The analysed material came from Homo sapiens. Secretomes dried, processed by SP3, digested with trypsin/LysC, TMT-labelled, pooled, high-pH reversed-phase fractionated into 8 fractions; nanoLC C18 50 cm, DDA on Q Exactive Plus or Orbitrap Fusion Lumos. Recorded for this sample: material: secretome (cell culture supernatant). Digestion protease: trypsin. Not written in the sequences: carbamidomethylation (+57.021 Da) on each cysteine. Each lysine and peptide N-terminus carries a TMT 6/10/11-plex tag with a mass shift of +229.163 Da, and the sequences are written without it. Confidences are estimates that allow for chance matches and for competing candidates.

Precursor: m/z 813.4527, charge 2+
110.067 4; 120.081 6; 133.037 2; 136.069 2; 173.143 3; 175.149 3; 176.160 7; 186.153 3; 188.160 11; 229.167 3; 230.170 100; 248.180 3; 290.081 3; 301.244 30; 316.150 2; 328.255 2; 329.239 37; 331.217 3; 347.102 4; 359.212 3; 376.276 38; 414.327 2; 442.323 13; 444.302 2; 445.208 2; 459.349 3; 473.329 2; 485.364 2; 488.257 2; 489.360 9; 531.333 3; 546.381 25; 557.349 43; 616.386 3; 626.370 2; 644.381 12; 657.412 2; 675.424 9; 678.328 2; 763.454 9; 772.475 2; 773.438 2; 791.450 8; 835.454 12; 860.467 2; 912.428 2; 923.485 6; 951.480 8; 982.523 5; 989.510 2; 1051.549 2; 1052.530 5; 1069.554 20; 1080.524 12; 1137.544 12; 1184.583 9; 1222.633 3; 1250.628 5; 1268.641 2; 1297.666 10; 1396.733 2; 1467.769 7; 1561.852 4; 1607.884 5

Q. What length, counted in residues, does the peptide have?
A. 10 residues.

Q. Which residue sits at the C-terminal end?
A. K, lysine.

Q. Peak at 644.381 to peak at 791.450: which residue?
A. The gap comes to 147.069. The residue that fits is phenylalanine (F), residue mass 147.068.

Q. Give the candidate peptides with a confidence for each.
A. VLDSFCEGLK
How sure: high
Other contenders: none

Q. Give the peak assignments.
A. 230.170 [whole tag] | 557.349 [b3] | 376.276 [y1] | 329.239 [b1] | 301.244 [a1] | 546.381 [y3] | 1069.554 [y7] | 442.323 [b2] | 835.454 [y5] | 644.381 [b4] | 1080.524 [b7] | 1137.544 [b8] | 1297.666 [y9] | 489.360 [y2] | 675.424 [y4] | 763.454 [a5] | 1184.583 [y8] | 791.450 [b5] | 951.480 [b6] | 923.485 [a6] | 120.081 [imm. F] | 1052.530 [y7-NH3] | 1250.628 [b9] | 982.523 [y6] | 347.102 [internal CEG] | 1222.633 [a9] | 616.386 [a4] | 290.081 [internal CE] | 414.327 [a2] | 657.412 [y4-H2O] | 626.370 [b4-H2O] | 1051.549 [y7-H2O] | 773.438 [b5-H2O] | 316.150 [internal LDS]

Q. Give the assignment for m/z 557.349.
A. The signal at m/z 557.349 corresponds to b3, namely the first 3 residues (VLD), charge 1+.

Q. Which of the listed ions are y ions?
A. y1, y2, y3, y4, y5, y6, y7, y8 and y9.

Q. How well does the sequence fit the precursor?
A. The m/z should be 813.4523 in theory, so the error is +0.5 ppm.

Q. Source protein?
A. Hemoglobin fetal subunit beta (P02081, Bos taurus), residues 66 to 75.